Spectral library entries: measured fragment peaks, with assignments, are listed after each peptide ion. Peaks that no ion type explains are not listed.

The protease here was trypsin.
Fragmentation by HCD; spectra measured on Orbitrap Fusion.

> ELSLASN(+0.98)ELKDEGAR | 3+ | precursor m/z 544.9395
159.077 = 10 <internal-AS>;
173.128 = 64 <internal-LS-28>;
175.118 = 9 <y1>;
185.128 = 11 <internal-LA>;
201.123 = 31 <internal-LS>;
215.139 = 83 <a2>;
225.123 = 18 <b2-18>;
243.134 = 15 <b2>;
303.176 = 15 <y3>;
312.155 = 17 <b3-18>;
394.720 = 13 <y7(2+)>;
425.239 = 9 <b4-18>;
432.220 = 29 <y4>;
450.231 = 30 <y8-18(2+)>;
459.239 = 23 <y8(2+)>;
516.754 = 36 <y9(2+)>;
517.251 = 41 <y9(2+) iso1>;
547.250 = 44 <y5>;
560.269 = 75 <y10(2+)>;
586.784 = 18 <y11-18(2+)>;
595.788 = 100 <y11(2+)>;
652.324 = 18 <y12(2+)>;
675.343 = 40 <y6>;
695.850 = 43 <y13(2+)>;
788.424 = 49 <y7>;
917.473 = 20 <y8>;
1032.492 = 32 <y9>;
1119.519 = 24 <y10>;
1190.563 = 19 <y11>
Match probability: 99%